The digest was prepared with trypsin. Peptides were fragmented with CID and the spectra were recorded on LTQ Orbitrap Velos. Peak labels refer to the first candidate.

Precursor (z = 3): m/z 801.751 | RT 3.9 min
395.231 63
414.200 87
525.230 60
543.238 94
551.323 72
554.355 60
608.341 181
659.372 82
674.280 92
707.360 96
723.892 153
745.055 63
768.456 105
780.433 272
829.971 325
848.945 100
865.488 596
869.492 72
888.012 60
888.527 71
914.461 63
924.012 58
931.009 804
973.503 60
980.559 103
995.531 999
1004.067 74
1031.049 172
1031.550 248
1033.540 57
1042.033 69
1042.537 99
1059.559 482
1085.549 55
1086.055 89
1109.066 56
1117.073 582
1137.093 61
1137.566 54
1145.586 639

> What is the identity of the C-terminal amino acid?
Arginine, i.e. R.

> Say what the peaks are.
995.531 y18²⁺; 931.009 y17²⁺; 1145.586 y22²⁺; 865.488 y16²⁺; 1117.073 y21²⁺; 1059.559 y20²⁺; 829.971 y15²⁺; 780.433 y14²⁺; 1031.550 y19²⁺ isotope; 1031.049 y19²⁺; 723.892 y13²⁺; 543.238 b6; 674.280 b7; 414.200 b5; 659.372 y12²⁺; 745.055 y21³⁺; 525.230 b6-H2O

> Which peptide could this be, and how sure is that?
IGDGAEMAVLELVELGESLSSKR
Probability: 0.99
Runners-up: none